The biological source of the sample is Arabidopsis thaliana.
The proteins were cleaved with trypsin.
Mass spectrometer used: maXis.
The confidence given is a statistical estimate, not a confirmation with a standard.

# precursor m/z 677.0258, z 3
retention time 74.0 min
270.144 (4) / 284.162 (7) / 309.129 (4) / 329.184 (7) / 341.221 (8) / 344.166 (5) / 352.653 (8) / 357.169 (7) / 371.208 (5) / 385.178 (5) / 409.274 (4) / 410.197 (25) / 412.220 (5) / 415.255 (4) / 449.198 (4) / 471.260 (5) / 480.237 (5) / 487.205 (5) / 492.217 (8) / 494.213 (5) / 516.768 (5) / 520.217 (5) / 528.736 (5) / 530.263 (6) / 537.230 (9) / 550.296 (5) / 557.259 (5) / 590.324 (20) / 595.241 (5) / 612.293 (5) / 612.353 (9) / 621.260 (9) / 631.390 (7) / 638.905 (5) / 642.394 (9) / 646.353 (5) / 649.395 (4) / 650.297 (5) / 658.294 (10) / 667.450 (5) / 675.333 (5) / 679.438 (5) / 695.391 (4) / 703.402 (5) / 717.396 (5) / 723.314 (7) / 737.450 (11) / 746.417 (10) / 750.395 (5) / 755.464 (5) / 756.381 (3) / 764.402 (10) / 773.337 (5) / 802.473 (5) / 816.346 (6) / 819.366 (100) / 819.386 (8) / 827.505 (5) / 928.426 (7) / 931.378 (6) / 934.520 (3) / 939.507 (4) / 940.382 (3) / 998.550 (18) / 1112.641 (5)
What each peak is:
- 819.366: y7
- 998.550: b10
- 737.450: b7-H2O
- 621.260: y5
- 352.653: y6-H2O 2+
- 492.217: y4
- 284.162: b3-H2O
- 755.464: b7
- 415.255: b4
Putative IDs:
1. STLLNLLAGDLVPTEGEMR, fairly confident, 90%
Molecular formula: C87H149N23O30S | Calculated monoisotopic mass: 2028.0561 Da | Explained intensity: 33% | Backbone bonds with an ion: 6 of 18 | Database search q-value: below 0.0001 | Measured neutral mass: 2028.056 Da | Order not shown by the fragments: S1-L4, N5-L7, A8-D10, L11-V12, P13-T14, G16-R19